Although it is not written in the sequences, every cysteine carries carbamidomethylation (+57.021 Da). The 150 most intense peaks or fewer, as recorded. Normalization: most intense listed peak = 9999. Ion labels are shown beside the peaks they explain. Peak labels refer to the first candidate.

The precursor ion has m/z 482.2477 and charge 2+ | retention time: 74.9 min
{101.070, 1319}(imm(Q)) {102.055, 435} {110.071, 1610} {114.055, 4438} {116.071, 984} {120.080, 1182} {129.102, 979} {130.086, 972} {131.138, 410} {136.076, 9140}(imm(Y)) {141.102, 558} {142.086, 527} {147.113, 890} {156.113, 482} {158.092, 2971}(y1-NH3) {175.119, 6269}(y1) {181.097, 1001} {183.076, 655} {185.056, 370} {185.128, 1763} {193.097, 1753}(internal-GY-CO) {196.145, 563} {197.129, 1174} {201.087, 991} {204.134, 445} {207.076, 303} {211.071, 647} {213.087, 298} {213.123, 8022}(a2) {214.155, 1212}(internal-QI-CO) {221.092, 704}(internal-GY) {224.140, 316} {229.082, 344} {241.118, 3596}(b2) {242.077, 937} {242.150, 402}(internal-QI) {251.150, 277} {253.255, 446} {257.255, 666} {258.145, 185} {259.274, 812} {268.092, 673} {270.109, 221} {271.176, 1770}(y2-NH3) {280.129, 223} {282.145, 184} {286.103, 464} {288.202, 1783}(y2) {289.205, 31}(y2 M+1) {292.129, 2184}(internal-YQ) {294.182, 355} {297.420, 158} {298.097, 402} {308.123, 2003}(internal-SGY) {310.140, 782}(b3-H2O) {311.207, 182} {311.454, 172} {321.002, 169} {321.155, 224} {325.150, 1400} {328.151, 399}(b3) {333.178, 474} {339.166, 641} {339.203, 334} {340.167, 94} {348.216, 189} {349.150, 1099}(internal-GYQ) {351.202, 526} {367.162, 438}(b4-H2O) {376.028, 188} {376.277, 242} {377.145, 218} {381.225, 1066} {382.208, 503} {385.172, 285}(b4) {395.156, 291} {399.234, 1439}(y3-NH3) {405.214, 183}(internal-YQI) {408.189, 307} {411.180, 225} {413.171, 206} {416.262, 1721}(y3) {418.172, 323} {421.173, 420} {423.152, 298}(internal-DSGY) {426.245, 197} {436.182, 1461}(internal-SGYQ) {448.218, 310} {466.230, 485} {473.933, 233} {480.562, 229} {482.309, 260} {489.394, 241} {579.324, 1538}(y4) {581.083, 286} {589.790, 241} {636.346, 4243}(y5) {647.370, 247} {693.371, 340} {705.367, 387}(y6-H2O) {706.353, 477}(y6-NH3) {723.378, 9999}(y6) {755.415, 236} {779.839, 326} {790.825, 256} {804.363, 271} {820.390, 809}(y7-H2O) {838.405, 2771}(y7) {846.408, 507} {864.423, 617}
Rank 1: (+26)-VDSGYQIR
Confidence: 0.85
Runners-up: anything else, 0.15
Precursor error: -1.3 ppm; Share of listed intensity explained: 63%; Bond coverage: 7 of 7; Precursor neutral mass: 962.481 Da; Order not fixed by the main ion series: none

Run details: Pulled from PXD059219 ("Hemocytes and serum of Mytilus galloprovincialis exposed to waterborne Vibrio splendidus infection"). The sample comes from Mytilus galloprovincialis. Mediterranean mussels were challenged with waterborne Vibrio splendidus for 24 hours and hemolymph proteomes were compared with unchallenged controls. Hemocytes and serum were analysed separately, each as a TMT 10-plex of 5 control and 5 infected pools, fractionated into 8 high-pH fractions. Experimental condition: run type: fraction series; material: hemocytes; tmt mix: 5 control and 5 Vibrio splendidus infected pools; fraction: high pH fraction 1. Enzyme used for proteolysis: trypsin. For these measurements the instrument was LTQ Orbitrap Elite.